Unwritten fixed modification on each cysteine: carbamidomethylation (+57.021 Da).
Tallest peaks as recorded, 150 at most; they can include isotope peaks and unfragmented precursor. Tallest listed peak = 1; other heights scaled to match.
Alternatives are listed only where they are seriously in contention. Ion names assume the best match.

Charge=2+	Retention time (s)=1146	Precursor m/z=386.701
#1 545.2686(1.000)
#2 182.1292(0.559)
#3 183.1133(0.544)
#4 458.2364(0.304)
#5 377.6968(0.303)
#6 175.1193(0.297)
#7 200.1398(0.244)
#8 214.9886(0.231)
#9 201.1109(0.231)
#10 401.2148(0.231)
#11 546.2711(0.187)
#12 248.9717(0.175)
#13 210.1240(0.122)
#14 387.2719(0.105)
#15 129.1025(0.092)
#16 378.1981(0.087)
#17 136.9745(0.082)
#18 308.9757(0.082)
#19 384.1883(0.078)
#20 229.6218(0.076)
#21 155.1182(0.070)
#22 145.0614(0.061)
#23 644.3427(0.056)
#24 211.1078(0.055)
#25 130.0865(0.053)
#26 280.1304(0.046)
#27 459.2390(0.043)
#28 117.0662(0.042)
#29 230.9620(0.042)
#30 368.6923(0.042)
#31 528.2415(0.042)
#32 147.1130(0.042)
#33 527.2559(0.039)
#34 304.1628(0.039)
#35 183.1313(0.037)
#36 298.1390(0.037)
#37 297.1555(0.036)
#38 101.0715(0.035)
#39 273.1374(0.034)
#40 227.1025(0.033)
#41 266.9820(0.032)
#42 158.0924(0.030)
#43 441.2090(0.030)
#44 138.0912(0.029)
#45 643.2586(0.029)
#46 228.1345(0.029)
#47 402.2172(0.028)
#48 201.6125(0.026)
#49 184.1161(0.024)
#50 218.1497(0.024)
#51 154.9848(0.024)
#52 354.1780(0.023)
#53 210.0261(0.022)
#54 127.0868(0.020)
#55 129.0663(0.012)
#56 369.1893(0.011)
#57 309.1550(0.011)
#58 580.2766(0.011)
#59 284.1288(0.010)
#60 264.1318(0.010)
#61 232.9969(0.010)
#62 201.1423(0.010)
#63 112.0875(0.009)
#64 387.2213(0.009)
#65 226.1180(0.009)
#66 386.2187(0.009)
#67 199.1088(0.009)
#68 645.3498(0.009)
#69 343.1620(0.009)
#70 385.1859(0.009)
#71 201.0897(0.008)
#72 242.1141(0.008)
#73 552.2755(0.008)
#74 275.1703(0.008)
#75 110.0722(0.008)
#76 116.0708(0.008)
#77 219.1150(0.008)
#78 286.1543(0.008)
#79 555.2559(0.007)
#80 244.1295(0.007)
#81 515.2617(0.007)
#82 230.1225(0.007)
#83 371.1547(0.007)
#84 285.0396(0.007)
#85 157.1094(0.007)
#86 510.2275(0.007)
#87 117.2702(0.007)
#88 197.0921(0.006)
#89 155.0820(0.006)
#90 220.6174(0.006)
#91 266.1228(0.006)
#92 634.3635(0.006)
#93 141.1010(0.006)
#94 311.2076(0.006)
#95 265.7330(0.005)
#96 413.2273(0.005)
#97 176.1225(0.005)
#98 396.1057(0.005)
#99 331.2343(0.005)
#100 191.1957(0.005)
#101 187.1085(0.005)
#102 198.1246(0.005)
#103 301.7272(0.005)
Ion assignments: 101.0715 = a1 | 112.0875 = R-NH3 immonium | 117.0662 = int. SG-CO | 127.0868 = int. GP-CO | 145.0614 = int. SG | 155.0820 = int. GP | 157.1094 = y1-H2O | 158.0924 = y1-NH3 | 175.1193 = y1 | 176.1225 = y1 isotope | 187.1085 = int. VS | 199.1088 = int. PE-CO | 200.1398 = a2 | 201.1423 = a2 isotope | 210.1240 = b2-H2O | 211.1078 = b2-NH3 | 220.6174 = y4-H2O 2+ | 226.1180 = int. VSG-H2O | 227.1025 = int. PE | 228.1345 = b2 | 229.6218 = y4 2+ | 230.1225 = y4 2+ isotope | 242.1141 = int. SGP | 244.1295 = int. VSG | 264.1318 = y5-H2O 2+ | 273.1374 = y5 2+ | 286.1543 = y2-H2O | 297.1555 = b3-H2O | 298.1390 = b3-NH3 | 304.1628 = y2 | 354.1780 = b4-H2O | 371.1547 = int. SGPE | 377.6968 = precursor-H2O 2+ | 378.1981 = precursor-H2O 2+ isotope | 384.1883 = y3-NH3 | 401.2148 = y3 | 402.2172 = y3 isotope | 441.2090 = y4-NH3 | 458.2364 = y4 | 459.2390 = y4 isotope | 527.2559 = y5-H2O | 528.2415 = y5-NH3 | 545.2686 = y5 | 546.2711 = y5 isotope | 580.2766 = b6-H2O | 644.3427 = y6 | 645.3498 = y6 isotope
Proposed peptide: QVSGPER
Match probability: 99%
Molecular formula: C31H53N11O12; Calculated mass: 771.3875 Da; Intensity explained: 57%; From protein: Alpha-crystallin B chain (CRYAB, P02511); Residues: 151-157

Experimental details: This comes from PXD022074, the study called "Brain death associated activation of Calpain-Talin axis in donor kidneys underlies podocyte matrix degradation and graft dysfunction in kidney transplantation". Species sampled: Homo sapiens. Sample details: run type: fraction series; material: kidney cortex biopsy, pooled; fraction: gel slice 20. The digest was prepared with trypsin. For these measurements the instrument was Q Exactive HF.